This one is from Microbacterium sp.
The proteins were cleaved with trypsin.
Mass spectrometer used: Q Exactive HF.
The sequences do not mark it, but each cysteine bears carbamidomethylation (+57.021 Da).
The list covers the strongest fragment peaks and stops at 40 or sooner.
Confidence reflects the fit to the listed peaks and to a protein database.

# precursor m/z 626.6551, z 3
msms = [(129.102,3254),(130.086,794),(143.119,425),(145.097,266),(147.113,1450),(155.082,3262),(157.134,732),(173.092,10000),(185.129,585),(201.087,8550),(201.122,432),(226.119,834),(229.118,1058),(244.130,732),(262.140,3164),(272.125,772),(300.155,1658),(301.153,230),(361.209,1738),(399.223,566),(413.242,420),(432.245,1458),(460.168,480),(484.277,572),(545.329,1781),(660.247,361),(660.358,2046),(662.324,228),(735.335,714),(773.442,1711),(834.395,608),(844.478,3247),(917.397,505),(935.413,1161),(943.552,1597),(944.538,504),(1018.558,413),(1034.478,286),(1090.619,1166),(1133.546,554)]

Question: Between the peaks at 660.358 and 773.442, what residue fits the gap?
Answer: A residue mass of 113.084, that of leucine or isoleucine (L/I), matches the observed gap of 113.084.

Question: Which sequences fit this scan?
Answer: {"AEATDGDKFVALDLAVDK": "confident, 99%"}

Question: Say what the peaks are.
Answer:
129.102 y1-H2O
130.086 y1-NH3
147.113 y1
157.134 internal AL-CO
173.092 a2
185.129 internal AL
201.087 b2
201.122 internal LD-CO
229.118 internal LD
244.130 a3
262.140 y2
272.125 b3
300.155 internal ALD
301.153 internal GDK
361.209 y3
399.223 internal VALD
413.242 internal ALDL
432.245 y4
545.329 y5
660.247 b7
660.358 y6
773.442 y7
844.478 y8
917.397 b9-H2O
935.413 b9
943.552 y9
1034.478 b10
1090.619 y10

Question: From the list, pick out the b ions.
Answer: b2, b3, b7, b9 and b10.